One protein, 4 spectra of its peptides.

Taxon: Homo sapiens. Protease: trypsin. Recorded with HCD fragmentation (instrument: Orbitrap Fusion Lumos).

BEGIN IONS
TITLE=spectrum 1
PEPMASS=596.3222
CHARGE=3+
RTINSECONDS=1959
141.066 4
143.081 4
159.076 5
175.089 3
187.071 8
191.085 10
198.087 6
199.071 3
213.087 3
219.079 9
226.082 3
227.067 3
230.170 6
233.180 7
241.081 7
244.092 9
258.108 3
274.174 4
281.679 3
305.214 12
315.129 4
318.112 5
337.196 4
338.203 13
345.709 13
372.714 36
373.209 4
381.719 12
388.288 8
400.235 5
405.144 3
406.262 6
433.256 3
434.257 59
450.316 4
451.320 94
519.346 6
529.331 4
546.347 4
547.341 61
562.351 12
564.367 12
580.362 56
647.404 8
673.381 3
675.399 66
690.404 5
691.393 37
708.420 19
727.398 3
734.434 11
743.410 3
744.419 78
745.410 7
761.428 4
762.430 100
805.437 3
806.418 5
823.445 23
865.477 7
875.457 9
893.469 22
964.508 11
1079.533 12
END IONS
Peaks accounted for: y1 +K[TMTpro] (451.32); y2 +E (580.36); y3 +Q (708.42); y4 +D (823.45); b1 +[TMTpro]-E (434.26); b2 +L (547.34); b3 +Q (675.40); b4 +S (762.43); b5 +M (893.47); b6 +A (964.51); b7 +D (1079.53); y2-H2O (562.35); y2-H2O 2+ (281.68); y3-H2O (690.40); y3-NH3 (691.39); y3-H2O 2+ (345.71); y4-H2O (805.44); y4-NH3 (806.42); b2-H2O (529.33); b4-H2O (744.42); b4-NH3 (745.41); b5-H2O (875.46); a1 (406.26); a2 (519.35); a3 (647.40); a4 (734.43); a5 (865.48); AD-CO internal (159.08); AD internal (187.07); SM-CO internal (191.09); SM internal (219.08); DQ internal (244.09); QE internal (258.11); ADQ internal (315.13); MAD internal (318.11); SMAD internal (405.14); intact tag (305.21)
Candidate: [TMTpro]-ELQSMADQEK[TMTpro]
ID confidence: 0.99
Runners-up: none

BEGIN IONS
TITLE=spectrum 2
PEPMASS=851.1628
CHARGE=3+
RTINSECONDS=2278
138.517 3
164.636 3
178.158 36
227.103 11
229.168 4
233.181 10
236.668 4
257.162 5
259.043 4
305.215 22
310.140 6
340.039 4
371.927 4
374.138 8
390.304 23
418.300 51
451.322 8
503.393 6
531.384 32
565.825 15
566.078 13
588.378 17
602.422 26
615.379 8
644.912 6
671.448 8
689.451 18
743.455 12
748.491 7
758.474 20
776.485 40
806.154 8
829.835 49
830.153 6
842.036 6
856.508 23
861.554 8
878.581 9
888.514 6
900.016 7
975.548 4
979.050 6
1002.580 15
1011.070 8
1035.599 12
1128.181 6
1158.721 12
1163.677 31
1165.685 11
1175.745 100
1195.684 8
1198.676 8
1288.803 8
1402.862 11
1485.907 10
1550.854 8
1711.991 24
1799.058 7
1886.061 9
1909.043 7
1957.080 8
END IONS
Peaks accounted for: y1 +K[TMTpro] (451.32); y5 (878.58); y8 +PTV (1175.75); y8 2+ (588.38); y9 +L (1288.80); y9 2+ (644.91); y10 +N (1402.86); y13 2+ +PEM[Oxidation] (888.51); y15 2+ +SS (975.55); y16 2+ +A (1011.07); b1 +[TMTpro]-I (418.30); b2 +I (531.38); b3 +A (602.42); b4 +S (689.45); b5 +S (776.49); b7 +PE (1002.58); y5-NH3 (861.55); y8-NH3 (1158.72); y11-CH4SO (1485.91); y13-CH4SO 2+ (856.51); b4-H2O (671.45); b5-H2O (758.47); a1 (390.30); a2 (503.39); a5 (748.49); p-CH4SO 3+ (829.84); PE internal (227.10); PEM[Oxidation] internal (374.14); intact tag (305.22)
Candidate: [TMTpro]-IIASSPEM[Oxidation]NLPTVSALRK[TMTpro]
ID confidence: 0.99
Runners-up: none

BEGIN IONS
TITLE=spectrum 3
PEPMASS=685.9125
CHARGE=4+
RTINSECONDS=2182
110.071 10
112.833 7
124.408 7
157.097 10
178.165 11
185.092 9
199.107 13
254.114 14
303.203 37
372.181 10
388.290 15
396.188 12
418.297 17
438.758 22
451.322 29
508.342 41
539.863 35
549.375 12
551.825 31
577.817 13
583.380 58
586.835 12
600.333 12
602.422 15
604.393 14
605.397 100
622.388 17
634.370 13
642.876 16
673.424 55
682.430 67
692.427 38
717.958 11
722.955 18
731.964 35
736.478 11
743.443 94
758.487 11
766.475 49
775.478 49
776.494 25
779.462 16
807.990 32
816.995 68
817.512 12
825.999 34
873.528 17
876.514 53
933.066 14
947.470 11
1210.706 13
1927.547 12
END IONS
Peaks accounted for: y1 +K[TMTpro] (451.32); y2 +G (508.34); y3 +P (605.40); y3 2+ (303.20); y4 +S (692.43); y5 +S (779.46); y6 +P (876.51); y6 2+ (438.76); b4 2+ (539.86); b5 2+ +S (583.38); b7 2+ +PT (682.43); b8 2+ +V (731.96); b9 2+ +S (775.48); b10 2+ +T (826.00); b12 2+ +LT (933.07); b7-H2O 2+ (673.42); b8-H2O 2+ (722.96); b9-H2O 2+ (766.48); b10-H2O 2+ (817.00); b11-H2O 2+ (873.53); SP-CO internal (157.10); SP internal (185.09); PT internal (199.11)
Candidate: [TMTpro]-VK[TMTpro]LESPTVSTLTPSSPGK[TMTpro]
ID confidence: 0.99
Runners-up: none

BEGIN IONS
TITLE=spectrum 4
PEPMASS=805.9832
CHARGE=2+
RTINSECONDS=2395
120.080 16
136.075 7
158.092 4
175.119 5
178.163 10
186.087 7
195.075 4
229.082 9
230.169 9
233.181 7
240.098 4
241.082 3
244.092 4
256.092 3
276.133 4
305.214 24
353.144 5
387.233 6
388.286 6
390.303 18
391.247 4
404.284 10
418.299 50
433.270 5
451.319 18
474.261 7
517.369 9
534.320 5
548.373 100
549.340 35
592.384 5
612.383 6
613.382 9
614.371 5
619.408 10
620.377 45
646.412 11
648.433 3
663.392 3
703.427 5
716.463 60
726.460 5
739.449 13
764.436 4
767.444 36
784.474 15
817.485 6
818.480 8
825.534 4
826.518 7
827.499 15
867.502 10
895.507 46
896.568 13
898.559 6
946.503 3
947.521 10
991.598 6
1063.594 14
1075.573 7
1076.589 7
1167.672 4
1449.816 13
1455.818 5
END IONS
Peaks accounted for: y1 +K[TMTpro] (451.32); y2 +P (548.37); y3 +A (619.41); y4 +P (716.46); y6 +FQ (991.60); b1 +[TMTpro]-L (418.30); b2 +M (549.34); b3 +A (620.38); b4 +F (767.44); b5 +Q (895.51); b7 +PA (1063.59); y5-NH3 (827.50); a1 (390.30); a3 (592.38); a4 (739.45); FQ internal (276.13); imm. F (120.08); intact tag (305.21)
Candidate: [TMTpro]-LMAFQPAPK[TMTpro]
ID confidence: 0.99
Runners-up: none

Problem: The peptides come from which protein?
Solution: Pyrroline-5-carboxylate reductase 2 (PYCR2, Q96C36).

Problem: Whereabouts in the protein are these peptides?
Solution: IIASSPEMNLPTVSALRK (30-47), LMAFQPAPK (108-116), ELQSMADQEK (267-276), VKLESPTVSTLTPSSPGK (290-307).

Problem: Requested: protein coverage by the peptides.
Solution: They account for 55 of the protein's 320 residues (17%).